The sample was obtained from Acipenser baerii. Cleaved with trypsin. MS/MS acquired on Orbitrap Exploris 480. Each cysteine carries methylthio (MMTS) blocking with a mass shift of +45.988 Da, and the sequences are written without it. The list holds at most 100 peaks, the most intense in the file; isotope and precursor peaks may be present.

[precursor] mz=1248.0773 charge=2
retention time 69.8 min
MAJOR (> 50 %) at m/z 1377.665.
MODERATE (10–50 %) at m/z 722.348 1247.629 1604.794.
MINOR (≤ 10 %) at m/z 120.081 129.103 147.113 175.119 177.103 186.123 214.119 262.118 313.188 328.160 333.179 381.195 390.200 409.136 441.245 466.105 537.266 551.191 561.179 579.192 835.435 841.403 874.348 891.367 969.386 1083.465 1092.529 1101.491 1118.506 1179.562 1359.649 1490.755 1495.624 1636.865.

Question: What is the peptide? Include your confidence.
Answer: GSDCGIVNVNIPTSGAEIGGAFGGEK
Match probability: 99%

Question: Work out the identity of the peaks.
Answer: {"120.081": "immonium F", "129.103": "y1-H2O+", "147.113": "y1+", "186.123": "internal-VN-CO", "214.119": "internal-VN", "262.118": "internal-FGG", "313.188": "internal-VNV", "328.160": "internal-NVN", "333.179": "y3+", "390.200": "y4+", "441.245": "internal-NVNI", "466.105": "b5+", "537.266": "y5+", "561.179": "b6-H2O+", "579.192": "b6+", "722.348": "y8+", "835.435": "y9+", "874.348": "b9-NH3+", "891.367": "b9+", "1092.529": "y12+", "1101.491": "b11-NH3+", "1118.506": "b11+", "1179.562": "y13+", "1359.649": "y15-H2O+", "1377.665": "y15+", "1490.755": "y16+", "1604.794": "y17+"}

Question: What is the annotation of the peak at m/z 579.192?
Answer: The identity of the m/z 579.192 peak is b6+: the first 6 residues (GSDCGI), charge 1+.